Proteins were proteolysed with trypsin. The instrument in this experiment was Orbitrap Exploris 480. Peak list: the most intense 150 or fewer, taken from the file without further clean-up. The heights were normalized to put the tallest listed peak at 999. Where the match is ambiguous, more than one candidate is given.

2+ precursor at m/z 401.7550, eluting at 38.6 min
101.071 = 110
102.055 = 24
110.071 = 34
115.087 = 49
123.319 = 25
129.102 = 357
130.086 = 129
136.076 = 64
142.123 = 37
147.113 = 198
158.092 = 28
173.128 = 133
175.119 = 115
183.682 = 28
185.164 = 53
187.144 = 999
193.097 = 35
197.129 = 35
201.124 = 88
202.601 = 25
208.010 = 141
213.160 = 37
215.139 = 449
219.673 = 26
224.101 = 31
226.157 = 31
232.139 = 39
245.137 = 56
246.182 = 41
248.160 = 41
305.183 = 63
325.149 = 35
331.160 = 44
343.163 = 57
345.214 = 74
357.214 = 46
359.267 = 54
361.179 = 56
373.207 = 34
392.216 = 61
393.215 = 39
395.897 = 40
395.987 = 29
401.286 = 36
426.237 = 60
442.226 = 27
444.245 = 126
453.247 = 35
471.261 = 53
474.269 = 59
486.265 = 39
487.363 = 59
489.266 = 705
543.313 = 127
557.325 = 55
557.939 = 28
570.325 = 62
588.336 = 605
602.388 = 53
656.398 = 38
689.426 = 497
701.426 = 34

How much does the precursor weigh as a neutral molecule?
801.495 Da, which is the difference m/z − 1.00728 multiplied by 2.

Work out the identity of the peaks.
| m/z | ion |
|---|---|
| 147.113 | y_1 +K |
| 246.182 | y_2 +V |
| 359.267 | y_3 +L |
| 487.363 | y_4 +K |
| 602.388 | y_5 +D |
| 689.426 | y_6 +S |
| 345.214 | y_6²⁺ |
| 201.124 | b_2 +LS |
| 444.245 | b_4 +DK |
| 557.325 | b_5 +L |
| 656.398 | b_6 +V |
| 129.102 | y_1-H2O |
| 130.086 | y_1-NH3 |
| 426.237 | b_4-H2O |
| 173.128 | a_2 |
| 331.160 | int SDK |
| 357.214 | int DKL |

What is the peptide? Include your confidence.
{"LSDKLVK": "firm"}

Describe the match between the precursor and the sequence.
A theoretical m/z of 401.7553 puts the error at -0.7 ppm.

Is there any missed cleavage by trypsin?
It contains 1, located after K4.

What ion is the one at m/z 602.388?
That peak, m/z 602.388, is y_5: the last 5 residues (DKLVK), charge 1+.